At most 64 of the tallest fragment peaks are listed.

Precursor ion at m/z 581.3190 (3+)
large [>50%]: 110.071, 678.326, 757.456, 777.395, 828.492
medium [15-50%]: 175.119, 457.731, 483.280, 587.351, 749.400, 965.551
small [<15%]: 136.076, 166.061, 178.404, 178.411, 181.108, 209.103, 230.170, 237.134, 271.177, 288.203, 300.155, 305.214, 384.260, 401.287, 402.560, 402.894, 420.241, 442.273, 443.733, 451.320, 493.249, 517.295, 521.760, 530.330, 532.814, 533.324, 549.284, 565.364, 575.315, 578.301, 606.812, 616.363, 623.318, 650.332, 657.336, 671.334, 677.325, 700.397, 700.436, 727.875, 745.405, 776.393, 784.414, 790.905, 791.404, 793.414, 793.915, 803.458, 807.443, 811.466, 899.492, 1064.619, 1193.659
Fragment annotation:
* 175.119 = y1 +R
* 288.203 = y2 +L
* 401.287 = y3 +L
* 530.330 = y4 +E
* 587.351 = y5 +G
* 700.436 = y6 +L
* 757.456 = y7 +G
* 828.492 = y8 +A
* 965.551 = y9 +H
* 483.280 = y9 2+
* 1064.619 = y10 +V
* 532.814 = y10 2+
* 1193.659 = y11 +E
* 420.241 = b1 +[+304.2071]-D
* 549.284 = b2 +E
* 678.326 = b3 +E
* 777.395 = b4 +V
* 457.731 = b5 2+ +H
* 493.249 = b6 2+ +A
* 521.760 = b7 2+ +G
* 578.301 = b8 2+ +L
* 606.812 = b9 2+ +G
* 671.334 = b10 2+ +E
* 727.875 = b11 2+ +L
* 784.414 = b12 2+ +L
* 271.177 = y2-NH3
* 384.260 = y3-NH3
* 811.466 = y8-NH3
* 650.332 = a3
* 749.400 = a4
* 575.315 = p-H2O 3+
* 181.108 = int(HA-CO)
* 209.103 = int(HA)
* 237.134 = int(VH)
* 300.155 = int(LGE)
* 110.071 = immonium H
* 305.214 = intact tag
Peptide: [+304.2071]-DEEVHAGLGELLR
Estimated probability: 99%
Molecular formula: C69[13C]7H125N19[15N]2O25; Calculated monoisotopic mass: 1740.9331 Da; Intensity explained: 85%; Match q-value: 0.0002; Protein: Serpin H1 (SERPINH1, P50454); Location: 104-116; Measured neutral mass: 1740.935 Da

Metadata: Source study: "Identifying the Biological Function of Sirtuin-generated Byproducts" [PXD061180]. The specimen is from Homo sapiens. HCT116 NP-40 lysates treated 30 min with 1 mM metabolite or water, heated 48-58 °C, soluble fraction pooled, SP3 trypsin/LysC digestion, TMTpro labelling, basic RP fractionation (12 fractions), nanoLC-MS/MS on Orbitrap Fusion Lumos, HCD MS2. Sample details: strain: HCT116; material: cell lysate; extract: soluble fraction after 48-58 °C heat gradient; multiplexed treatments: water control, O-acetyl-ADP-ribose, ADP-ribose, nicotinamide, NAD, AMP (1 mM each). Digested with trypsin. The instrument was Orbitrap Fusion Lumos, and the fragmentation method was HCD.